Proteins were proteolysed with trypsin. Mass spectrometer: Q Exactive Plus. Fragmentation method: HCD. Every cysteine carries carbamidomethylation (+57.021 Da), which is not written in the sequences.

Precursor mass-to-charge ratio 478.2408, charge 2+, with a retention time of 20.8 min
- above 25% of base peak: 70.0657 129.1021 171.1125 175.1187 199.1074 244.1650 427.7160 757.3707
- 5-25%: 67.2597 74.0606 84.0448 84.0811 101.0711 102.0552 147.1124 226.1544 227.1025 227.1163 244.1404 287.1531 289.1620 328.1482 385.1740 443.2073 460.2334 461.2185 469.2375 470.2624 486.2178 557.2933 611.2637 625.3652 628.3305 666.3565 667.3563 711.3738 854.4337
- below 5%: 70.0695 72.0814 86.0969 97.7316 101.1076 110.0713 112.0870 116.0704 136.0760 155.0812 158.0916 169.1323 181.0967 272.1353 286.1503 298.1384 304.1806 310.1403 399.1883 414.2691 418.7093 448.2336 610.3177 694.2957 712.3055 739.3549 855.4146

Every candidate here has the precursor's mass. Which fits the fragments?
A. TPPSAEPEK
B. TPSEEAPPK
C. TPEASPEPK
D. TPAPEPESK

TPEASPEPK, choice C. Count the b and y ions that match: 6 for A, 7 for B, 13 for C and 6 for D.

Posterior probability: 0.99
Assignments:
imm(P)	70.0657
a1+	74.0606
imm(E-H2O)	84.0448
imm(K-NH3)	84.0811
imm(K)	101.1076
imm(E)	102.0552
y1-H2O+	129.1021
y1+	147.1124
a2+	171.1125
b2-H2O+	181.0967
b2+	199.1074
y2-H2O+	226.1544
internal PE	227.1025
y4-NH3++	227.1163
y2+	244.1650
internal PEA	298.1384
b3-H2O+	310.1403
b3+	328.1482
internal PEAS	385.1740
b4+	399.1883
y8-H2O++	418.7093
y8++	427.7160
precursor-H2O++	469.2375
y4+	470.2624
b5+	486.2178
y5+	557.2933
y6-H2O+	610.3177
internal PEASPE	611.2637
y6+	628.3305
b7-H2O+	694.2957
b7+	712.3055
y7-H2O+	739.3549
y7+	757.3707
y8+	854.4337